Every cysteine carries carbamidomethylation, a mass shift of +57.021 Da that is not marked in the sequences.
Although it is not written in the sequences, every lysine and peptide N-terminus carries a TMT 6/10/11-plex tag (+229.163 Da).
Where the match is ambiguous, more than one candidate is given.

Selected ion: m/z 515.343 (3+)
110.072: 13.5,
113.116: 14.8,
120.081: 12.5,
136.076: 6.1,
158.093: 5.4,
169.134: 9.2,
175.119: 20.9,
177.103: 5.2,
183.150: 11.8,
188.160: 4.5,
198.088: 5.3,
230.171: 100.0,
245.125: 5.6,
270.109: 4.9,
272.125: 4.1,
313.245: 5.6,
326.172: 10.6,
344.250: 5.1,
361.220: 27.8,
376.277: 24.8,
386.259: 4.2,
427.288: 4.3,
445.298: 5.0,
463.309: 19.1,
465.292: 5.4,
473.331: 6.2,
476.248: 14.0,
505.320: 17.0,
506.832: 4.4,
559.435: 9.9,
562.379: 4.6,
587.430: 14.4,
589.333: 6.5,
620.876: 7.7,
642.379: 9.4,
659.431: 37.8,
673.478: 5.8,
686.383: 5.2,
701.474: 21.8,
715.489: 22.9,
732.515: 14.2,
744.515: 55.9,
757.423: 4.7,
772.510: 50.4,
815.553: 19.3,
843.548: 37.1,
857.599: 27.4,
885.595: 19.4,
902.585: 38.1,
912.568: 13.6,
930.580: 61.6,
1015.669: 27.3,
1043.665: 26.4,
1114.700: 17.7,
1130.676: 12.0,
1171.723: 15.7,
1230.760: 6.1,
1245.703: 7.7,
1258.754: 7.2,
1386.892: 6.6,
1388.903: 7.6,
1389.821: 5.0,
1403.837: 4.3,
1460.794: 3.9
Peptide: KNAIPVSK - 99%
Bond coverage: 7 of 7; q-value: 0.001; Order not shown by the fragments: none
What each peak is:
110.072: 13.5 ?,
113.116: 14.8 ?,
120.081: 12.5 ?,
136.076: 6.1 ?,
158.093: 5.4 ?,
169.134: 9.2 ?,
175.119: 20.9 ?,
177.103: 5.2 ?,
183.150: 11.8 ?,
188.160: 4.5 ?,
198.088: 5.3 ?,
230.171: 100.0 whole tag,
245.125: 5.6 ?,
270.109: 4.9 ?,
272.125: 4.1 ?,
313.245: 5.6 ?,
326.172: 10.6 ?,
344.250: 5.1 ?,
361.220: 27.8 ?,
376.277: 24.8 y1,
386.259: 4.2 ?,
427.288: 4.3 ?,
445.298: 5.0 y2-H2O,
463.309: 19.1 y2,
465.292: 5.4 ?,
473.331: 6.2 ?,
476.248: 14.0 ?,
505.320: 17.0 ?,
506.832: 4.4 ?,
559.435: 9.9 a1,
562.379: 4.6 y3,
587.430: 14.4 b1,
589.333: 6.5 ?,
620.876: 7.7 ?,
642.379: 9.4 ?,
659.431: 37.8 y4,
673.478: 5.8 a2,
686.383: 5.2 ?,
701.474: 21.8 b2,
715.489: 22.9 ?,
732.515: 14.2 ?,
744.515: 55.9 a3,
757.423: 4.7 ?,
772.510: 50.4 b3,
815.553: 19.3 ?,
843.548: 37.1 y6,
857.599: 27.4 a4,
885.595: 19.4 b4,
902.585: 38.1 ?,
912.568: 13.6 ?,
930.580: 61.6 ?,
1015.669: 27.3 ?,
1043.665: 26.4 ?,
1114.700: 17.7 ?,
1130.676: 12.0 ?,
1171.723: 15.7 ?,
1230.760: 6.1 ?,
1245.703: 7.7 ?,
1258.754: 7.2 ?,
1386.892: 6.6 ?,
1388.903: 7.6 ?,
1389.821: 5.0 ?,
1403.837: 4.3 ?,
1460.794: 3.9 ?

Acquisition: This one is from Homo sapiens. Sample conditions: strain: iPSC line with NKX2-1 GFP and SFTPC tdTomato reporters; material: iPSC-derived alveolar epithelial type 2 cells; genotype: doxycycline-inducible KRAS G12D in AAVS1; extract: whole proteome; tmt mix: doxycycline vs vehicle. Proteolytic enzyme: trypsin. MS instrument: Q Exactive HF-X. These are deconvoluted peaks, so an ion of higher charge, the precursor included, can appear at its 1+ m/z.